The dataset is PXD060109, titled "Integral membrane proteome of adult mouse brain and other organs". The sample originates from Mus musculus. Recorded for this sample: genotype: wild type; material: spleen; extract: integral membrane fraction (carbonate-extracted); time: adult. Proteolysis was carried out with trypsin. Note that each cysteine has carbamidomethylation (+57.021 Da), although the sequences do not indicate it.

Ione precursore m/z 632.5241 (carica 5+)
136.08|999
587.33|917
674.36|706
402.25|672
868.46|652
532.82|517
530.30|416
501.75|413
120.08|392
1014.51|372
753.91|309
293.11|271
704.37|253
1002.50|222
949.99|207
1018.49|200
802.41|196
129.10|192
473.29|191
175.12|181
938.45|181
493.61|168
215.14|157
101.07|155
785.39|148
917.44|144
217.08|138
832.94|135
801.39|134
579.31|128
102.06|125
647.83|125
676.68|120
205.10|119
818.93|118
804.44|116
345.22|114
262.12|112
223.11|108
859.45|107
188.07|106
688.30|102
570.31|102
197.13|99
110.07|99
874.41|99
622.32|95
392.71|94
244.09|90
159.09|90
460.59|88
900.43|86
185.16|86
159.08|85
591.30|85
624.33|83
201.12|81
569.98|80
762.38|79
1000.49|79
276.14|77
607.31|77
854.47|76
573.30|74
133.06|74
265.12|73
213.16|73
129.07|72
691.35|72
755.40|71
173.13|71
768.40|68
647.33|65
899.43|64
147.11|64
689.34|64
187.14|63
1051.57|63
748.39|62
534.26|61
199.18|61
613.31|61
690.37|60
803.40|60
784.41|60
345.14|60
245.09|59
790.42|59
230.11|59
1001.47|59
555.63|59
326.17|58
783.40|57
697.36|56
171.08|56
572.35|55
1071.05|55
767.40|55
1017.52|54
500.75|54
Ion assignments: y1 +R = 175.12, y3 +GL = 345.22, y4 +G = 402.25, y5 +A = 473.29, y6 +G = 530.30, y7 +G = 587.33, y8 +S = 674.36, y9 +Q = 802.41, y10 +D = 917.44, y11 +T = 1018.49, b5 = 688.30, b6 +I = 801.39, b7 +H = 938.45, b9 2+ +KD = 591.30, b10 2+ +L = 647.83, b11 2+ +L = 704.37, b12 2+ +V = 753.91, b13 2+ +T = 804.44, b14 2+ +G = 832.94, b14 3+ = 555.63, b15 2+ +A = 868.46, b15 3+ = 579.31, b16 2+ +Y = 949.99, b17 2+ +E = 1014.51, b17 3+ = 676.68, y9-H2O = 784.41, y9-NH3 = 785.39, y9-H2O 2+ = 392.71, y10-H2O = 899.43, y11-H2O = 1000.49, y11-NH3 = 1001.47, y11-H2O 2+ = 500.75, b15-H2O 2+ = 859.45, int. GA = 129.07, int. TG = 159.08, int. VT-CO = 173.13, int. LV-CO = 185.16, int. IT-CO = 187.14, int. IT-H2O = 197.13, int. VT = 201.12, int. LV = 213.16, int. IT = 215.14, int. TGA = 230.11, int. DQ = 244.09, int. YE-CO = 265.12, int. YE = 293.11, int. TDQ = 345.14, imm Q = 101.07, imm E = 102.06, imm H = 110.07, imm Y = 136.08
Possible identities:
#1 CLREEIHKDLLVTGAYEITDQSGGAGGLR | near certain, 99%
Molecular formula: C134H220N40O46S
Monoisotopic mass: 3157.5826 Da
Intensity explained: 66%
Cleavages seen: 22 of 28
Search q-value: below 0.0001